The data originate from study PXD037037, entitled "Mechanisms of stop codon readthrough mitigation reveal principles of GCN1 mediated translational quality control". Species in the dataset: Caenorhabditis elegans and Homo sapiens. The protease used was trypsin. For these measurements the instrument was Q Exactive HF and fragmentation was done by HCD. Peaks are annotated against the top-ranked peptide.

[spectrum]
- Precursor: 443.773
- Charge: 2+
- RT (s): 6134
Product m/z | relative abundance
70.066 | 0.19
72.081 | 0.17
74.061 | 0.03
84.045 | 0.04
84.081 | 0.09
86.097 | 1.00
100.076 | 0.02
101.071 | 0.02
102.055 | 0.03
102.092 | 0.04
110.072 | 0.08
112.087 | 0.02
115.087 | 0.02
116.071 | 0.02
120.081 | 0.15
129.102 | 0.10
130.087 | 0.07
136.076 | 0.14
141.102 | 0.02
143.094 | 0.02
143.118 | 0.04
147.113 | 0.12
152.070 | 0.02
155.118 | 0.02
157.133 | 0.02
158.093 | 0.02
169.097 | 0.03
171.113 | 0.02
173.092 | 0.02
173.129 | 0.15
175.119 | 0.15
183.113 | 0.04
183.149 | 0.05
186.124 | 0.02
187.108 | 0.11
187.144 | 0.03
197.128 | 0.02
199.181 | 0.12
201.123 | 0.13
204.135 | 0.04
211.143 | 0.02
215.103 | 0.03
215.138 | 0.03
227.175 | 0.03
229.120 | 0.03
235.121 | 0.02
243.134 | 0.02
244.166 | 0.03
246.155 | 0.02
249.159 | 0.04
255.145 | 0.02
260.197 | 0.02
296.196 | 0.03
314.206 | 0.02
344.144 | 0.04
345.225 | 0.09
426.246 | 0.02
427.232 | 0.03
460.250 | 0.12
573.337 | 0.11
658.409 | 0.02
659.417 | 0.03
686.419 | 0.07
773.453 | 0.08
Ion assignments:
| m/z | ion |
|---|---|
| 175.12 | y1 |
| 246.16 | y2 |
| 345.23 | y3 |
| 460.25 | y4 |
| 573.34 | y5 |
| 686.42 | y6 |
| 773.45 | y7 |
| 201.12 | b2 |
| 314.21 | b3 |
| 158.09 | y1-17 |
| 183.11 | b2-18 |
| 296.20 | b3-18 |
| 173.13 | a2 |
| 143.12 | VA-28 internal |
| 171.11 | VA internal |
| 187.11 | DV-28 internal |
| 199.18 | LI-28 internal |
| 215.10 | DV internal |
| 227.18 | LI internal |
| 229.12 | ID internal |
| 72.08 | immonium V |
| 86.10 | immonium L/I |
| 112.09 | immonium R-17 |
Peptide call: LSLIDVAR (0.99)
Mods: none | Formula: C39H71N11O12 | Calculated mass: 885.5284 Da | Backbone bonds with an ion: 7 of 7 | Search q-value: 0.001